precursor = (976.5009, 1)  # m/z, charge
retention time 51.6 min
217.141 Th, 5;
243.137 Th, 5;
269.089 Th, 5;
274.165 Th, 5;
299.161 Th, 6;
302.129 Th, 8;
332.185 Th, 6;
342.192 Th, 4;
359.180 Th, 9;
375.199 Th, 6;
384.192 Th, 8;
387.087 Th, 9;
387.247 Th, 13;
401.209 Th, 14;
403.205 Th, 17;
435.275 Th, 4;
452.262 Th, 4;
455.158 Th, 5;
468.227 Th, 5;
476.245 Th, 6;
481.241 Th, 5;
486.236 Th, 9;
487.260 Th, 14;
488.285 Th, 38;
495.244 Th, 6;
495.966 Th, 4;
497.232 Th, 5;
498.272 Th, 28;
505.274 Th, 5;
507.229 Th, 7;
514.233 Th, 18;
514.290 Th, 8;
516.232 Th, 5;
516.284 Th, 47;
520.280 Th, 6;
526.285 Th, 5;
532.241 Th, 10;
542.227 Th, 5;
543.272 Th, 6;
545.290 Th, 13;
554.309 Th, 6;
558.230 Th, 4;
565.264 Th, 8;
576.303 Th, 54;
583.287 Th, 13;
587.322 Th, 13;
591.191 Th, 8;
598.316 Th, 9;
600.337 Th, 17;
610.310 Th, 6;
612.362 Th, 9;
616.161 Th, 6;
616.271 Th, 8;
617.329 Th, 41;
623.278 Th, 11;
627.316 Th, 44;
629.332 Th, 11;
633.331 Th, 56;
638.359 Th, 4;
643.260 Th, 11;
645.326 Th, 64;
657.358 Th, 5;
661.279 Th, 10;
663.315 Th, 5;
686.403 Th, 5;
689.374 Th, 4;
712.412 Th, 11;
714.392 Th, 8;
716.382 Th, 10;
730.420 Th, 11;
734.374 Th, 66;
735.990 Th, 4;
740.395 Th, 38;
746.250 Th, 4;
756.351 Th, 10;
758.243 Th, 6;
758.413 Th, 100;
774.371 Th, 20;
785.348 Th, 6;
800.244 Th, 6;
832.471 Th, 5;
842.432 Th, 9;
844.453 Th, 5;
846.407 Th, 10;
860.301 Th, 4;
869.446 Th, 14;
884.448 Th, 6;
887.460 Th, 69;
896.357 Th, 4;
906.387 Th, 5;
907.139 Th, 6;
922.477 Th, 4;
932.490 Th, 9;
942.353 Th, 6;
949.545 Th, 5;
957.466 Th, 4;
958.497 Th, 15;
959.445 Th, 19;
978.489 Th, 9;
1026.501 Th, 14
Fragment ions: y3 +LEA = 332.185, y5 +PF = 576.303, y6 +G = 633.331, y7 +T = 734.374, b2 +IE = 243.137, b4 +TG = 401.209, b5 +P = 498.272, b6 +F = 645.326, b7 +L = 758.413, b8 +E = 887.460, y7-H2O = 716.382, b6-H2O = 627.316, b7-H2O = 740.395, b8-H2O = 869.446, a6 = 617.329, a7 = 730.420, precursor-H2O = 958.497, internal TGPF = 403.205, internal PFLE = 487.260
Interpretation: IETGPFLEA (very strong)
Formula: C45H69N9O15
Theoretical neutral mass: 975.4913 Da
Explained intensity: 50%
Bonds covered: 7 of 8
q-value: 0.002
Observed mass: 975.494 Da
Order taken from the database: I1-E2

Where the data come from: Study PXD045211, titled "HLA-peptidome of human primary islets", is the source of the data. Biological source: Homo sapiens. Sample details: material: pancreatic islets; clinical group: non-diabetic donor; treatment: none (untreated); extract: HLA class I-bound peptides (W6/32 immunoprecipitation). Data were acquired on peptides that had not been treated with a protease. The instrument in this experiment was timsTOF SCP.